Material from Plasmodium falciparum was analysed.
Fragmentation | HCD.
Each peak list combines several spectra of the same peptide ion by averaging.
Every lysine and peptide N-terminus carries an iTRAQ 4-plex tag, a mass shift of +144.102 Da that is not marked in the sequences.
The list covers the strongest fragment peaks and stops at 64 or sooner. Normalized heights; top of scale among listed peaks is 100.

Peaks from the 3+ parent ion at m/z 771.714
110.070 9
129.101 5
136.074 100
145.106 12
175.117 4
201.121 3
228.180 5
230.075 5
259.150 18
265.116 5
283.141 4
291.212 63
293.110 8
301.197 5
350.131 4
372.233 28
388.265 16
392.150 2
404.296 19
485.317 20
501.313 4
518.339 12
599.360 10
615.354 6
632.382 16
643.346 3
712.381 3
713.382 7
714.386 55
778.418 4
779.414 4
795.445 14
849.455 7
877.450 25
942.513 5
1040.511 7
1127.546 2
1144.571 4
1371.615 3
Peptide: NIINDYYESDFYNNIK
Certainty: 0.99
Mods: only the fixed ones
Formula: C100[13C]6H153N23[15N]2O33
Theoretical neutral mass: 2312.1205 Da
Intensity explained: 87%
Bonds covered: 14 of 15
Order taken from the database: S9-D10
Ion assignments: 136.07 -> imm Y | 145.11 -> cleaved tag | 230.08 -> internal ND | 259.15 -> b1+ | 265.12 -> internal YE-CO | 291.21 -> y1+ | 293.11 -> internal YE | 350.13 -> internal SDF | 372.23 -> b2+ | 392.15 -> internal YNN | 404.30 -> y2+ | 485.32 -> b3+ | 501.31 -> y3-NH3+ | 518.34 -> y3+ | 599.36 -> b4+ | 615.35 -> y4-NH3+ | 632.38 -> y4+ | 714.39 -> b5+ | 778.42 -> y5-NH3+ | 795.45 -> y5+ | 849.46 -> a6+ | 877.45 -> b6+ | 942.51 -> y6+ | 1040.51 -> b7+ | 1127.55 -> y8-NH3+ | 1144.57 -> y8+ | 1371.62 -> b10+